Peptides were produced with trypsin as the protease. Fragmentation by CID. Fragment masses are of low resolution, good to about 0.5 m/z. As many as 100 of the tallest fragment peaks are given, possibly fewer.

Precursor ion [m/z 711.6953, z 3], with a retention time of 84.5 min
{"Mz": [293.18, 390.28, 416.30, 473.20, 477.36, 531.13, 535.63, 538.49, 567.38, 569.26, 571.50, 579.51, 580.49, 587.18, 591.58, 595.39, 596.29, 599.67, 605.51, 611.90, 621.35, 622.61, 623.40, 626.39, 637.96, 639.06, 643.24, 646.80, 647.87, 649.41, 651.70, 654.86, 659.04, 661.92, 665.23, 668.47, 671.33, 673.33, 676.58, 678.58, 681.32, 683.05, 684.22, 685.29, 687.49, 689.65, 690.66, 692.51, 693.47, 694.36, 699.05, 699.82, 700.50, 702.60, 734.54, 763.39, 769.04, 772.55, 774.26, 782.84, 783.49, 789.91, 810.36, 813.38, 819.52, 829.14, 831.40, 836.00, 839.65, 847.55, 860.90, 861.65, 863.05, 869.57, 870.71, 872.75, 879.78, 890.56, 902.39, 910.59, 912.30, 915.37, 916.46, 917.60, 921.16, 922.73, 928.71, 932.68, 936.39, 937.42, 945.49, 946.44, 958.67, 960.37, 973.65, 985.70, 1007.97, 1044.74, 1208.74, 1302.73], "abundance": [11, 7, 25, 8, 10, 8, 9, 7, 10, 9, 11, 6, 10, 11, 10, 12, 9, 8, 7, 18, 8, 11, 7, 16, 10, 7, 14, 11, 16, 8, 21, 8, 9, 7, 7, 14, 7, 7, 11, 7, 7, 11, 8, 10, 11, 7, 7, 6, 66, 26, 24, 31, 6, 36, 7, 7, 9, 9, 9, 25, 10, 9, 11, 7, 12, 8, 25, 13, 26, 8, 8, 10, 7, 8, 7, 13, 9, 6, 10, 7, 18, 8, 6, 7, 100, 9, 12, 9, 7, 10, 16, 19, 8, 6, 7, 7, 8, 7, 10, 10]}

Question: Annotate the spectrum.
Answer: y3+ (390.28); y4+ (477.36); y7+ (734.54); y8+ (831.40); y8++ (416.30); y9+ (945.49); y9++ (473.20); y11++ (579.51); y12++ (647.87); y15++ (782.84); y16++ (839.65); y17++ (921.16); y18++ (985.70); b2+ (293.18); b4+ (569.26); b9++ (538.49); b11+ (1302.73); b12++ (700.50); b14++ (772.55); b15++ (829.14); b16++ (872.75); b17++ (936.39); y8-H2O+ (813.38); b5-H2O+ (665.23)

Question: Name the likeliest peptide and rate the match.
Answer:
  YEYINGVHVINPGSISQSR	99%

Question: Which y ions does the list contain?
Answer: y3, y4, y7, y8, y9, y11, y12, y15, y16, y17 and y18.

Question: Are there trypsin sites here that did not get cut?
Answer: Missed sites: 0.